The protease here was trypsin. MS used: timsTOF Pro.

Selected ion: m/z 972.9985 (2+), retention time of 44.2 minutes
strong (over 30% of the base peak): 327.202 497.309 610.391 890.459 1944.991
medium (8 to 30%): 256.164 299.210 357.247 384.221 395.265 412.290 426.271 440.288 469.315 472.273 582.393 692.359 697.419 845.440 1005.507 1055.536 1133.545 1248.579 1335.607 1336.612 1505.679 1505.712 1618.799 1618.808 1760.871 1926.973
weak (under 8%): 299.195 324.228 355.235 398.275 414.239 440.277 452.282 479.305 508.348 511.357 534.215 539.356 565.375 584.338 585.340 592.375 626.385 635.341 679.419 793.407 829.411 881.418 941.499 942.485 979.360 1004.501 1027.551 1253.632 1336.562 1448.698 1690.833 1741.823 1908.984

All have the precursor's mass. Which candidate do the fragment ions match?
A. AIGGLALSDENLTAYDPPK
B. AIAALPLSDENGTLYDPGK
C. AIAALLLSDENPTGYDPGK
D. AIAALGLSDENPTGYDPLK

AIAALGLSDENPTGYDPLK, candidate D.

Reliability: 99%
Peak annotations: {"256.164": "b3", "327.202": "b4", "355.235": "internal-ALGL", "357.247": "y3", "412.290": "a5", "440.288": "b5", "469.315": "a6", "472.273": "y4", "479.305": "b6-H2O", "497.309": "b6", "534.215": "internal-PTGYD", "582.393": "a7", "592.375": "b7-H2O", "610.391": "b7", "635.341": "y5", "679.419": "b8-H2O", "692.359": "y6", "697.419": "b8", "793.407": "y7", "890.459": "y8", "941.499": "b10", "1004.501": "y9", "1055.536": "b11", "1133.545": "y10", "1248.579": "y11", "1253.632": "b13", "1335.607": "y12", "1336.612": "y12 13C", "1448.698": "y13", "1505.712": "y14", "1618.799": "y15", "1760.871": "y17", "1944.991": "precursor"}